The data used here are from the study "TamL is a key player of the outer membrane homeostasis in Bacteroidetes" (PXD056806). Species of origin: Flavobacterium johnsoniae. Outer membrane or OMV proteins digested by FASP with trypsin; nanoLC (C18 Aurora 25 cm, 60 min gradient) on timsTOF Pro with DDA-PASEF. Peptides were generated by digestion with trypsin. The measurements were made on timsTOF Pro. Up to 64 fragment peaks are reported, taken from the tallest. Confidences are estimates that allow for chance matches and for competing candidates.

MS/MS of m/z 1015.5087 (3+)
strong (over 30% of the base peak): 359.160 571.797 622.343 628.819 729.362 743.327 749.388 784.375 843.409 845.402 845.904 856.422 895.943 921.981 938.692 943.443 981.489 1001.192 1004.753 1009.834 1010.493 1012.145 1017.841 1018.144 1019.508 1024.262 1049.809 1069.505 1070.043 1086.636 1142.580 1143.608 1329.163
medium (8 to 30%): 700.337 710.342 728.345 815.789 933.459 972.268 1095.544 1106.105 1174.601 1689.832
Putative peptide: NLDQSGIQSFIQTDAAVNPGNSGGALVNTR
Conf.: tentative, 60%
Not ruled out: anything else (tentative, 40%)
Observed mass: 3043.504 Da
Assigned peaks: 571.797 is y12 2+, 628.819 is y13 2+, 710.342 is b7-H2O, 728.345 is b7, 749.388 is y16 2+, 856.422 is b8, 943.443 is b9, 1009.834 is precursor-NH3 3+, 1142.580 is y12, 1689.832 is b16